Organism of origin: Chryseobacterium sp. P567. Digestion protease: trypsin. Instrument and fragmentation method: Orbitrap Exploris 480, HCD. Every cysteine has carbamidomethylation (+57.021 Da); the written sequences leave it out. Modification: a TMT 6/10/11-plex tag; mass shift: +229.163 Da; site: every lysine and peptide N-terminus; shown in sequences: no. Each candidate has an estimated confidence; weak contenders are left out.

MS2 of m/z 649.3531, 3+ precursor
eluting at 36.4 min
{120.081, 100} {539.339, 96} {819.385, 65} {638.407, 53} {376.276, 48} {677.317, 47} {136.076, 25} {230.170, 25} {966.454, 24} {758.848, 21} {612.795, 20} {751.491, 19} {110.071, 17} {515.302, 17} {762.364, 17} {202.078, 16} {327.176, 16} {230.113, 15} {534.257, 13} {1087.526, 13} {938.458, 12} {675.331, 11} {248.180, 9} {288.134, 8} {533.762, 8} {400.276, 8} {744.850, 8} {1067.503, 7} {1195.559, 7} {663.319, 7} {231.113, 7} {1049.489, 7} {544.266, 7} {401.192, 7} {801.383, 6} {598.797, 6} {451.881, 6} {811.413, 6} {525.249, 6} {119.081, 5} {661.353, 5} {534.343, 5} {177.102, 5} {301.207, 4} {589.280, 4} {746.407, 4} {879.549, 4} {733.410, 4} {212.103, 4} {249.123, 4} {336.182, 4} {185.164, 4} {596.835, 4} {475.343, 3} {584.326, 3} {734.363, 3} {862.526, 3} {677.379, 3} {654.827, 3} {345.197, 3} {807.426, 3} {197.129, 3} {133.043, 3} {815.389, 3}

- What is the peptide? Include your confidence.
  AVDCSGFTQLVYK, 99%

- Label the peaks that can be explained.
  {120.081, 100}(imm. F) {539.339, 96}(y2) {819.385, 65}(b6) {638.407, 53}(y3) {376.276, 48}(y1) {677.317, 47}(?) {136.076, 25}(imm. Y) {230.170, 25}(intact tag) {966.454, 24}(b7) {758.848, 21}(?) {612.795, 20}(?) {751.491, 19}(y4) {110.071, 17}(?) {515.302, 17}(b3) {762.364, 17}(b5) {202.078, 16}(?) {327.176, 16}(?) {230.113, 15}(internal TQ) {534.257, 13}(?) {1087.526, 13}(?) {938.458, 12}(a7) {675.331, 11}(b4) {248.180, 9}(?) {288.134, 8}(?) {533.762, 8}(?) {400.276, 8}(b2) {744.850, 8}(?) {1067.503, 7}(b8) {1195.559, 7}(b9) {663.319, 7}(?) {231.113, 7}(internal FT-H2O) {1049.489, 7}(b8-H2O) {544.266, 7}(?) {401.192, 7}(?) {801.383, 6}(b6-H2O) {598.797, 6}(?) {451.881, 6}(?) {811.413, 6}(?) {525.249, 6}(?) {119.081, 5}(?) {661.353, 5}(?) {534.343, 5}(?) {177.102, 5}(?) {301.207, 4}(b1) {589.280, 4}(?) {746.407, 4}(?) {879.549, 4}(y5) {733.410, 4}(?) {212.103, 4}(internal TQ-H2O) {249.123, 4}(internal FT) {336.182, 4}(?) {185.164, 4}(?) {596.835, 4}(?) {475.343, 3}(?) {584.326, 3}(?) {734.363, 3}(?) {862.526, 3}(y5-NH3) {677.379, 3}(?) {654.827, 3}(?) {345.197, 3}(?) {807.426, 3}(?) {197.129, 3}(?) {133.043, 3}(imm. C(cam)) {815.389, 3}(?)

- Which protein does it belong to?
  Hydrolase Nlp/P60 (EG352_12740, A0A1Z3W519, Chryseobacterium indologenes), residues 137 to 149 (not unique: other genes encoding it, 5).